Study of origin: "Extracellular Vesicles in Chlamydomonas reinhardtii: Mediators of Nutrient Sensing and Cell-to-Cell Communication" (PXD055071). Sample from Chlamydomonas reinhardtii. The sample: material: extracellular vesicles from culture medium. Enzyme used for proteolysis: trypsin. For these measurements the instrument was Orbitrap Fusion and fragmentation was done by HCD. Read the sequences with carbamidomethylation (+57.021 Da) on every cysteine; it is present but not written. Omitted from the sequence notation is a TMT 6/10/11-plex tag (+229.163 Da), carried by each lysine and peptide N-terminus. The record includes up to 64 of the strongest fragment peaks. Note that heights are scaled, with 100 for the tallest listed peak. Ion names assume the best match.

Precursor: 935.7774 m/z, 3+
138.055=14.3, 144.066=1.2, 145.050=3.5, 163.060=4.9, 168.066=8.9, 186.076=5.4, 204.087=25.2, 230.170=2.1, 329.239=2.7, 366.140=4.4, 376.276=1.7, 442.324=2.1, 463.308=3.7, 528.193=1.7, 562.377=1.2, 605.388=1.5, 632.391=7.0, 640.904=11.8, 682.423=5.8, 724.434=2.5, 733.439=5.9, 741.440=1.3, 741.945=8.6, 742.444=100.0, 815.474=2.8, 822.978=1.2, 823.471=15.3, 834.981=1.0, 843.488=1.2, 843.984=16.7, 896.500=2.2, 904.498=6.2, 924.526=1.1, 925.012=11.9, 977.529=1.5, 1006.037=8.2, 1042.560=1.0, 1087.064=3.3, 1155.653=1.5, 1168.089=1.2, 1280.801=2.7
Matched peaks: 376.276 y1, 463.308 y2, 562.377 y3, 329.239 b1, 442.324 b2, 605.388 b3, 138.055 HexNAc fragment oxonium, 144.066 HexNAc fragment oxonium, 168.066 HexNAc-2H2O oxonium, 186.076 HexNAc-H2O oxonium, 204.087 HexNAc oxonium, 366.140 HexHexNAc oxonium, 528.193 Hex2HexNAc oxonium, 640.904 Y0^2+, 742.444 Y1^2+, 815.474 Y1+Fuc^2+, 843.984 Y2^2+, 925.012 Y3^2+, 1006.037 Y4^2+, 1087.064 Y5^2+, 1280.801 Y0, 230.170 intact tag
Possible sequences:
#1 VLYN(+1524.53)VSK (confidence 90%)
Mods: an N-glycan of composition HexNAc2Hex6Fuc1 on N4
Theoretical neutral mass: 2804.3242 Da
Cleavages seen: 6 of 6
Order not shown by the fragments: none